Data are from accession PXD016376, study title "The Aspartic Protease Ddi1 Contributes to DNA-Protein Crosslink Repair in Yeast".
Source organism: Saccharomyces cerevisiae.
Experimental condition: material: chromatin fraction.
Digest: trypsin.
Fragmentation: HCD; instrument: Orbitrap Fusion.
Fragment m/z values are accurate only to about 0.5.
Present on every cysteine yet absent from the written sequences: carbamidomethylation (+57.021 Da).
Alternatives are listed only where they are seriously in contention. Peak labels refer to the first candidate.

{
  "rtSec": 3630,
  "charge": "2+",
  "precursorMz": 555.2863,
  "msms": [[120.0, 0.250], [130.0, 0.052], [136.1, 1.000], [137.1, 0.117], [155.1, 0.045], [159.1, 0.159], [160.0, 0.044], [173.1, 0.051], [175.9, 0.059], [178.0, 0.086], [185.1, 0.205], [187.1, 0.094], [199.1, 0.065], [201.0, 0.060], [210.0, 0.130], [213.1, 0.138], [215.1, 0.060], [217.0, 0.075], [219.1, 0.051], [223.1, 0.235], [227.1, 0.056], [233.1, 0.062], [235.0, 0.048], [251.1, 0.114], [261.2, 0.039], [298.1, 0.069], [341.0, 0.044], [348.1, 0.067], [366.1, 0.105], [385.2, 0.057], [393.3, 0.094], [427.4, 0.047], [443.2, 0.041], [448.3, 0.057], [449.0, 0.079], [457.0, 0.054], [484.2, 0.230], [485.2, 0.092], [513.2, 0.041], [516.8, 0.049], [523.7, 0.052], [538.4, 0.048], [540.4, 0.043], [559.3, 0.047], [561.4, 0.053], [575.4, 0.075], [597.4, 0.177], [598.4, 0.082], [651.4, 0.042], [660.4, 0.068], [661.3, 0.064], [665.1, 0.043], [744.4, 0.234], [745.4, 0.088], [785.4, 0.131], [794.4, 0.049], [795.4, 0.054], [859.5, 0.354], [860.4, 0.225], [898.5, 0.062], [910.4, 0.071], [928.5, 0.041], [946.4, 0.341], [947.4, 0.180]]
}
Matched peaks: y1 +R(+10) = 185.1, y2 +L = 298.1, y3 +W = 484.2, y4 +L = 597.4, y5 +F = 744.4, y6 +D = 859.5, y7 +S = 946.4, b2 +YS = 251.1, b3 +D = 366.1, b4 +F = 513.2, y7-H2O = 928.5, b2-H2O = 233.1, b3-H2O = 348.1, b6-H2O = 794.4, a2 = 223.1, immonium F = 120.0, immonium W = 159.1, y3 iso1 = 485.2, y4 iso1 = 598.4, y5 iso1 = 745.4, y6 iso1 = 860.4, y7 iso1 = 947.4
Suggested sequence: YSDFLWLR(+10), probability 0.99
Formula: C48[13C]6H74N8[15N]4O13; Theoretical neutral mass: 1108.5581 Da; Mass error: -0.0 ppm; Intensity explained: 48%; Bond coverage: 7 of 7; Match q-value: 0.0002; Source protein: Sorting nexin MVP1 (MVP1, P40959); Location: 173-180; Species: Saccharomyces cerevisiae; Residues the ladder does not order: none